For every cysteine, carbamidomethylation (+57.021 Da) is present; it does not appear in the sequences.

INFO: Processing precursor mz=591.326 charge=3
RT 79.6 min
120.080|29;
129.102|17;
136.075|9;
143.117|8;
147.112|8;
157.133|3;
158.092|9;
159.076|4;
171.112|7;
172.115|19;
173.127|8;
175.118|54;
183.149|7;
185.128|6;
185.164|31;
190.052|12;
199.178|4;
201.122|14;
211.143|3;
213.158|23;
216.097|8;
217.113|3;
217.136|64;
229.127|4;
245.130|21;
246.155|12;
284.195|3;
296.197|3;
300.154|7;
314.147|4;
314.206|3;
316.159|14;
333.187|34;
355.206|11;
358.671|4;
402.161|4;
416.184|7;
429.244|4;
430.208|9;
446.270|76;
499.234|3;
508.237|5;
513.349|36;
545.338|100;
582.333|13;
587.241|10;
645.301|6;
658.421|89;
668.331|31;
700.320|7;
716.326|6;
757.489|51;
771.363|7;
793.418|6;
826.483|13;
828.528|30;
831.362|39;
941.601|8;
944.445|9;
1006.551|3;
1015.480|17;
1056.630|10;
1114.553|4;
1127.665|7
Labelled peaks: 143.117: IG-CO internal; 157.133: LA-CO internal; 158.092: y1-NH3; 159.076: AS internal; 171.112: IG internal; 173.127: IS-CO internal; 175.118: y1; 185.128: LA internal; 185.164: VL-CO internal; 201.122: IS internal; 213.158: VL internal; 216.097: SQ internal; 217.136: a2; 229.127: y2-NH3; 245.130: b2; 246.155: y2; 284.195: LAV internal; 300.154: ADL internal; 316.159: y3-NH3; 333.187: y3; 402.161: SQAD internal; 429.244: y4-NH3; 430.208: b5; 446.270: y4; 499.234: b6-H2O; 545.338: y5; 645.301: b7; 658.421: y6; 716.326: b8; 757.489: y7; 828.528: y8; 831.362: b9; 941.601: y9; 944.445: b10; 1015.480: b11; 1056.630: y10; 1114.553: b12; 1127.665: y11
Peptide matches: {"MIGGASQADLAVLVISAR": "99%"}
Formula: C76H134N22O24S
Calculated mass: 1770.9662 Da
Bonds covered: 13 of 17
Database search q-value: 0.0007

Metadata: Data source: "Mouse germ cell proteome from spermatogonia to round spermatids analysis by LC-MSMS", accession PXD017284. The sample was prepared from Mus musculus. Recorded for this sample: material: male germ cells; fraction: fraction 5. The digest was prepared with trypsin. Instrument: Q Exactive HF (fragmentation by HCD).